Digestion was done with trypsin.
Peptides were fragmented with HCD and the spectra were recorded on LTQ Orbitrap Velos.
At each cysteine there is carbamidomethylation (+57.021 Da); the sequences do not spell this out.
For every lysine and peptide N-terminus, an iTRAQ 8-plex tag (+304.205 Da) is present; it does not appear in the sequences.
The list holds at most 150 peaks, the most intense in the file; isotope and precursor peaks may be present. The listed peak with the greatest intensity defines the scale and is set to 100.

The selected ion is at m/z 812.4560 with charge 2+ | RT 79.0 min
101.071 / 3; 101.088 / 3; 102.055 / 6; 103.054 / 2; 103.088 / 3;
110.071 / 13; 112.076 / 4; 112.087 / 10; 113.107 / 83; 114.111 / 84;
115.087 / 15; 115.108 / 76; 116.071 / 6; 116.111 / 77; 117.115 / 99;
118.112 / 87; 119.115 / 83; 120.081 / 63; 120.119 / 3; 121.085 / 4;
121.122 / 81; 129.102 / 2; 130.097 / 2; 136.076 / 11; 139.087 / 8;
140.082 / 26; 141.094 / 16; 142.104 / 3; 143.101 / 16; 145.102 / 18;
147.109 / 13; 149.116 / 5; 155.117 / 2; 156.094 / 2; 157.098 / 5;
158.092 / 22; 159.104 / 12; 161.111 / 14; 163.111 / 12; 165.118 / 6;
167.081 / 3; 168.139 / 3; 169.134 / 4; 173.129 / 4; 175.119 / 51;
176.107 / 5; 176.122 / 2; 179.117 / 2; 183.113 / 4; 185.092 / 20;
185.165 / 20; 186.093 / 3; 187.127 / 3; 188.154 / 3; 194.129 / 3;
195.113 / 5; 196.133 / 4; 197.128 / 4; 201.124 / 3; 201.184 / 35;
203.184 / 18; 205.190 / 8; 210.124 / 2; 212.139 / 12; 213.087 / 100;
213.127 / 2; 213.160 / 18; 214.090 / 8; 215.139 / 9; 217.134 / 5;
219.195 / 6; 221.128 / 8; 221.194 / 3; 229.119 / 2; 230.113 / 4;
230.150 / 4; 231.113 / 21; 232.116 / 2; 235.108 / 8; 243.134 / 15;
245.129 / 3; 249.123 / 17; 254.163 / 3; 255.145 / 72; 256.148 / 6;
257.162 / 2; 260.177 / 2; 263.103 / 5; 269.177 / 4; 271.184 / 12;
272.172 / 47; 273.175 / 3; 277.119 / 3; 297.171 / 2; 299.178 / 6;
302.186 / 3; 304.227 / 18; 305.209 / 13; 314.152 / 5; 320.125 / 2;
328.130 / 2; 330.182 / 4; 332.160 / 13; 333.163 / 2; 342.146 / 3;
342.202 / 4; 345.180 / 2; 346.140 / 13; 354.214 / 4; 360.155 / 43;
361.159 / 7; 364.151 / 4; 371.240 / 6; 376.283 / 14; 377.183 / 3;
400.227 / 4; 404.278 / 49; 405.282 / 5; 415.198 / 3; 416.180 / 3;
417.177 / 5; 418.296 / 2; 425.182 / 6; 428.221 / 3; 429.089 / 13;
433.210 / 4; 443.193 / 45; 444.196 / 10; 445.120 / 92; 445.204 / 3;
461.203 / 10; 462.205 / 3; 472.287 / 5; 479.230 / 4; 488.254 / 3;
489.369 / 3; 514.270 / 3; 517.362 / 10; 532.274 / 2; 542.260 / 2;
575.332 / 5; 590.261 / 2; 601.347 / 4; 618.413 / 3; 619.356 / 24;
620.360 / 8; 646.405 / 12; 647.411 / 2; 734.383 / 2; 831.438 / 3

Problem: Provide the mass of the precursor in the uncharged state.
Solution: Neutral mass: 1622.897 Da; formula: (m/z − 1.00728) × 2.

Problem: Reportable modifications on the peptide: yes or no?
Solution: No modifications to list.

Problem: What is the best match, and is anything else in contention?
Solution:
1. VLEFPDFTVPR [almost certain]

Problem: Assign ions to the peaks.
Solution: 117.12 reporter, 118.11 reporter, 114.11 reporter, 113.11 reporter, 119.12 reporter, 121.12 reporter, 116.11 reporter, 115.11 reporter, 255.15 y(2)-NH3, 175.12 y(1), 404.28 b(1), 272.17 y(2), 360.16 FPD internal, 619.36 y(5), 158.09 y(1)-NH3, 376.28 a(1), 346.14 DFT-H2O internal, 305.21 intact tag, 646.41 b(3), 112.09 immonium R-NH3, 461.20 PDFT internal, 517.36 b(2), 620.36 y(5) isotope, 361.16 FPD internal isotope, 371.24 y(3), 256.15 y(2)-NH3 isotope, 102.06 immonium E, 405.28 b(1) isotope, 472.29 y(4), 354.21 y(3)-NH3, 364.15 DFT internal, 601.35 y(5)-H2O, 618.41 a(3), 273.18 y(2) isotope, 489.37 a(2), 254.16 y(2)-H2O, 831.44 y(7), 462.21 PDFT internal isotope, 120.12 reporter, 734.38 y(6), 647.41 b(3) isotope, 176.12 y(1) isotope

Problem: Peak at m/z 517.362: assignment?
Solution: The signal at m/z 517.362 is annotated b(2): the first 2 residues (VL), charge 1+.